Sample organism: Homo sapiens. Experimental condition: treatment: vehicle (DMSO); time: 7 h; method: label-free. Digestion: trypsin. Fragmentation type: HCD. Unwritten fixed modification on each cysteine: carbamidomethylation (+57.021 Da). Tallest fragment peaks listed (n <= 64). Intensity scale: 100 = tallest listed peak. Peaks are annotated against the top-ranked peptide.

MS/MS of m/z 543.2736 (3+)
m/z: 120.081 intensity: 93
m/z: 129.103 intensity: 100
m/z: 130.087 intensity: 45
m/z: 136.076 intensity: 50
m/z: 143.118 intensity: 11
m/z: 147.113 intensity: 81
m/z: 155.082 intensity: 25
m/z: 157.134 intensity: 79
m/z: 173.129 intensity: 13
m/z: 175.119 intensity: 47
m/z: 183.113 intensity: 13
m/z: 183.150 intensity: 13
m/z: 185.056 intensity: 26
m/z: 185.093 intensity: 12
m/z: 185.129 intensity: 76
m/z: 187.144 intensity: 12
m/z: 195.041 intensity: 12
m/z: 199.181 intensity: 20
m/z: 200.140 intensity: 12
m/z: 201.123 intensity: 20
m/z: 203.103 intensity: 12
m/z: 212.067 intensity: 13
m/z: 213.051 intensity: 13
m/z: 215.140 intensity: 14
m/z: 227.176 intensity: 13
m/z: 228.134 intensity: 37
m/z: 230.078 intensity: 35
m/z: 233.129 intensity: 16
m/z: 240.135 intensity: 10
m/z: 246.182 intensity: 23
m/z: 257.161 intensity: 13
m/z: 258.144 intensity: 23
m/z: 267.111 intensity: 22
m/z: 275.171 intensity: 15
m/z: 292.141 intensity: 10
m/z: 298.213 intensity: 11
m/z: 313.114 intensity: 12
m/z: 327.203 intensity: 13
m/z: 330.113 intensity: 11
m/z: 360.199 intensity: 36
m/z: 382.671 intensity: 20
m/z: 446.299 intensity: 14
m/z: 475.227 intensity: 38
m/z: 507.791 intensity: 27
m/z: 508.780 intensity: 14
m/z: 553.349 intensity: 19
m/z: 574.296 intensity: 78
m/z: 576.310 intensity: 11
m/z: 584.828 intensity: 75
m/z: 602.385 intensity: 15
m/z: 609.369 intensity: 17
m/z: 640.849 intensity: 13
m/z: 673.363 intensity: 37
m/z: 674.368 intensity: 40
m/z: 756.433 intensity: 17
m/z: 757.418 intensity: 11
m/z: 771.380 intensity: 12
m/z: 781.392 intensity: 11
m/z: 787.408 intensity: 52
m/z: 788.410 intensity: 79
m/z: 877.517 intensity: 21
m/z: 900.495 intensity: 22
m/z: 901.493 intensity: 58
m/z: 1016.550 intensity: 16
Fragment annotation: 129.103 [y1-H2O+], 120.081 [imm F], 147.113 [y1+], 584.828 [y10++], 130.087 [y1-NH3+], 230.078 [b2+], 507.791 [y8++], 258.144 [y2-NH3+], 877.517 [y7+], 275.171 [y2+], 602.385 [y5+], 213.051 [b2-NH3+], 212.067 [b2-H2O+], 257.161 [y2-H2O+], 313.114 [b3-H2O+], 576.310 [y10-NH3++], 292.141 [PGH internal]
Leading candidate: DNTEPGHFQTLLQK
Probability: 0.99
Runners-up: -
Chemical formula: C71H110N20O24; Monoisotopic mass: 1626.8002 Da; Protein match: TBC1 domain family member 2B (TBC1D2B, Q9UPU7); Residues: 685-698; Protein's organism: Homo sapiens; Order not fixed by the main ion series: D1-N2, T3-E4, P5-G6, F8-Q9, T10-L12
Probably mixed in: ALLNVVDNAR, charge 2, m/z 542.81; its peaks: 175.119 [y1+], 185.129 [b2+], 298.213 [b3+], 360.199 [y3+], 475.227 [y4+], 574.296 [y5+], 673.363 [y6+], 787.408 [y7+], 900.495 [y8+]